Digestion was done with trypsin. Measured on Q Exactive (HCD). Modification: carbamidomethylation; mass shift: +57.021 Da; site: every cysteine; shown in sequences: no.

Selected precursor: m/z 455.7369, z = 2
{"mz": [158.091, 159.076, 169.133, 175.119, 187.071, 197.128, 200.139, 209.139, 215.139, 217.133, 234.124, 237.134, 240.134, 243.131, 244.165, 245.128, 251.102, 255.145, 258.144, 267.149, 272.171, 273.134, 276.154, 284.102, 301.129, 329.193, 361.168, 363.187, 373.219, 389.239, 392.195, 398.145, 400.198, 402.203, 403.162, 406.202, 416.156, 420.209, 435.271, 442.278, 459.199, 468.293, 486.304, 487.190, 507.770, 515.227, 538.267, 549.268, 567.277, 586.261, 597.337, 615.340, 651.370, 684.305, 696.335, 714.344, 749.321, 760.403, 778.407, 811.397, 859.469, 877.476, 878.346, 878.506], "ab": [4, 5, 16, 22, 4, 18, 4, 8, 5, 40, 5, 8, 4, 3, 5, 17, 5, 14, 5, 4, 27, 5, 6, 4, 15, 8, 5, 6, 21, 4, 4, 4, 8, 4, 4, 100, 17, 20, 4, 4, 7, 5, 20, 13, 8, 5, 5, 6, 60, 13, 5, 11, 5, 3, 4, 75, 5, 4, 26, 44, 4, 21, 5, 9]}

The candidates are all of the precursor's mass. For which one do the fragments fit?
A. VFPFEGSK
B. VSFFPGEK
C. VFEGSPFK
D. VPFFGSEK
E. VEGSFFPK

Candidate D, VPFFGSEK. Matched b and y ions by option: 4 for A, 3 for B, 2 for C, 8 for D and 3 for E.

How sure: firm
Fragment ions:
- a2, 169.13
- b2, 197.13
- int PF-CO, 217.13
- int PF, 245.13
- y2-H2O, 258.14
- y2, 276.15
- y3, 363.19
- int PFF, 392.20
- y7^2, 406.20
- y4, 420.21
- y5-H2O, 549.27
- y5, 567.28
- y6-H2O, 696.34
- y6, 714.34
- y7, 811.40